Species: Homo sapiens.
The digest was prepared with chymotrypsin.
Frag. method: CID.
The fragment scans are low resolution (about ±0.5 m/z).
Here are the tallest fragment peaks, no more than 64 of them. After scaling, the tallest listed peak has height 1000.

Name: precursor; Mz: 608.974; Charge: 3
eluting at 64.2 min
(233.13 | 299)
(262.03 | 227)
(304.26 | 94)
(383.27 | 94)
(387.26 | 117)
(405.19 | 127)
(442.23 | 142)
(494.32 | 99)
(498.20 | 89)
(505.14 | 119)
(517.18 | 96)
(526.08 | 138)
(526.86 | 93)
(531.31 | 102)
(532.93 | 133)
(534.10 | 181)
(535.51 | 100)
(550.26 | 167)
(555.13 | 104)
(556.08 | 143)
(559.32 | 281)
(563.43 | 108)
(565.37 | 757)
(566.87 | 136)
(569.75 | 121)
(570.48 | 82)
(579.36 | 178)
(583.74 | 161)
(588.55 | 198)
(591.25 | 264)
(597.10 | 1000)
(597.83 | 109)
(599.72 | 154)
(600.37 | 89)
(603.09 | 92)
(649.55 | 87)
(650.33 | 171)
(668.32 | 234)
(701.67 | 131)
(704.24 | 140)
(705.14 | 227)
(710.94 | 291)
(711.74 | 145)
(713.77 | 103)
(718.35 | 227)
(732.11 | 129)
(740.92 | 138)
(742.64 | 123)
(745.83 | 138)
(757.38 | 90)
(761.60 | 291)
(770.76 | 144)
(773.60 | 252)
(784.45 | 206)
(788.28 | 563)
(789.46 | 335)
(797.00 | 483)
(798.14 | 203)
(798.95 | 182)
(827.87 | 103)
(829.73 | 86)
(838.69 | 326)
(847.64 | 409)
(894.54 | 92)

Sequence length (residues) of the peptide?
Its length is 17 residues.

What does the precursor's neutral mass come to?
By the relation M = (m/z − 1.00728) × 3, M is 1823.900 Da.

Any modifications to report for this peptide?
Yes, the peptide is modified: carbamidomethylation on C2.

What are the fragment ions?
- y2, 233.13
- b2, 262.03
- y3, 304.26
- y4, 405.19
- b5, 505.14
- b10^2, 555.13
- y11^2, 579.36
- parent-18^3, 603.09
- b6, 668.32
- b13^2, 710.94
- y14^2, 732.11
- b14^2, 761.60
- b15^2, 797.00
- b16^2, 847.64

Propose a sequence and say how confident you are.
TC(+57.02)TAAYPESKTPLTATL
P(correct): 99%
Alternatives: none found

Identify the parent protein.
Immunoglobulin heavy constant alpha 1 (IGHA1, P01876), residues 203 to 219.

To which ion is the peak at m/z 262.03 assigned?
The ion b2 accounts for m/z 262.03: the first 2 residues (TC), charge 1+.